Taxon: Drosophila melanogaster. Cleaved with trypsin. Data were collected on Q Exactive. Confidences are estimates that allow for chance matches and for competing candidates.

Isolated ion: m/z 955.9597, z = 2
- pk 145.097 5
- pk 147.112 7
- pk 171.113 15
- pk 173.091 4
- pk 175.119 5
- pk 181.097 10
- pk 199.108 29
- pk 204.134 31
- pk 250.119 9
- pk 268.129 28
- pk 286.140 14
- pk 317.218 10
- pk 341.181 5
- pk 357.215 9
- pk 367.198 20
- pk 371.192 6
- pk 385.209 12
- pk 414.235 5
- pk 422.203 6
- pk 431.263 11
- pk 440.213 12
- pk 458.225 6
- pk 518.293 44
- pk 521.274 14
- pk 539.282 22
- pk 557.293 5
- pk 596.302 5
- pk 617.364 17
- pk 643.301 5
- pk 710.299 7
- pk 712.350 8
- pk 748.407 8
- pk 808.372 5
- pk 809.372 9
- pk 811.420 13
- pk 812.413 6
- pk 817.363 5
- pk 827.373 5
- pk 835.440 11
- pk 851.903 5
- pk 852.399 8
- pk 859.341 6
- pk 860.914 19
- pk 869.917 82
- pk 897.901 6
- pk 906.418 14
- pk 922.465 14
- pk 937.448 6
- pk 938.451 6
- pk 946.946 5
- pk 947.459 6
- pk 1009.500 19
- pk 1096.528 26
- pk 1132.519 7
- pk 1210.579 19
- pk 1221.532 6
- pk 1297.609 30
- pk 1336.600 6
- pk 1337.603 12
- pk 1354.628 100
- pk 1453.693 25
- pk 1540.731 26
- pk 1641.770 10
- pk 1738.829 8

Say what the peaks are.
mz,ion
1354.628,y14
869.917,y18^2
518.293,y5
204.134,y2
1297.609,y13
199.108,int. TP
268.129,int. PTS-18
1540.731,y16
1096.528,y11
1453.693,y15
539.282,b6-18
1009.500,y10
860.914,y18-18^2
1210.579,y12
617.364,y6
171.113,int. IG
286.140,int. PTS
922.465,y9
385.209,int. PTSV
1337.603,y14-17
440.213,b5-18
835.440,y8
431.263,y4
181.097,int. TP-18
317.218,y3
1641.770,y17
748.407,y7
1738.829,y18
147.112,y1
947.459,precursor-17^2
371.192,b4
1336.600,y14-18
458.225,b5
596.302,b7-18
557.293,b6
946.946,precursor-18^2
414.235,y4-17
145.097,a2
173.091,b2

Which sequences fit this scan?
ATPTSVGSNSSSSMVSNIGK
Estimated confidence: near certain